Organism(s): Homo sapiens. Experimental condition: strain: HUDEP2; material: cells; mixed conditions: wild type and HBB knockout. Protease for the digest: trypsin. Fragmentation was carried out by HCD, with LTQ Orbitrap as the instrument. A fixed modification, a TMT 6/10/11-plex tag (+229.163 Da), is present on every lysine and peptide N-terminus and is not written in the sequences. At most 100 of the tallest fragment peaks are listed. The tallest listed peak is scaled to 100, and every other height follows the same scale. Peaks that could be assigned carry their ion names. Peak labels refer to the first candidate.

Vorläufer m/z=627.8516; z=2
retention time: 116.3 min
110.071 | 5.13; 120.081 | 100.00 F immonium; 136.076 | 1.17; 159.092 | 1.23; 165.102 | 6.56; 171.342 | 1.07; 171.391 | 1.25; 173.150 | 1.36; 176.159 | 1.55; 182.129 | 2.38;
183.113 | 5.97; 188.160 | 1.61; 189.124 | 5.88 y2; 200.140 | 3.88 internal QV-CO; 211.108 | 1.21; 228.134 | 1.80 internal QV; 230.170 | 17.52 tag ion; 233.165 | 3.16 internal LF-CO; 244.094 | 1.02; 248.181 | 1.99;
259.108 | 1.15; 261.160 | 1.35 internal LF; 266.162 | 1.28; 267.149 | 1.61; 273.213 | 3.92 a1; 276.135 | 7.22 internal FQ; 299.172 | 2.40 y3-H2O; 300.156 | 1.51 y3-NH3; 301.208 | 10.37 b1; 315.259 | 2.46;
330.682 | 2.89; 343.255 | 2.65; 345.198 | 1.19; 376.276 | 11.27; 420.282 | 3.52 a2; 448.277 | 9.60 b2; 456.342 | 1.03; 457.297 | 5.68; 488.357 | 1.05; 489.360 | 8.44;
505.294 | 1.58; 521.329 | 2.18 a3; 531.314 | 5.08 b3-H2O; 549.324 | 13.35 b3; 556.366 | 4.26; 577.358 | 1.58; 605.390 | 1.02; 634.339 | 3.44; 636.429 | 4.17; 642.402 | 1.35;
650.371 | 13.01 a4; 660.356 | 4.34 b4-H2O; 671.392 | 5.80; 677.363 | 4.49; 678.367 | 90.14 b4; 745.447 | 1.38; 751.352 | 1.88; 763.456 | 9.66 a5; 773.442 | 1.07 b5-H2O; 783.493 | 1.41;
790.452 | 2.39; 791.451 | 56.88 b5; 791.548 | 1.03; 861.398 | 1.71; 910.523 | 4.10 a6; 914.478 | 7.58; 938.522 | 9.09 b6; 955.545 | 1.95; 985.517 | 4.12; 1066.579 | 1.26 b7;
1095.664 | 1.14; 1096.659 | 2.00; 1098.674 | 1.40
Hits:
  AFTELFQVA [99%]
PTMs: only the fixed ones
Elemental formula: C57[13C]4H92N11[15N]O16
Error: +2.2 ppm
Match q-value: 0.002
Measured neutral mass: 1253.689 Da
Stretches of unproven order: V8-A9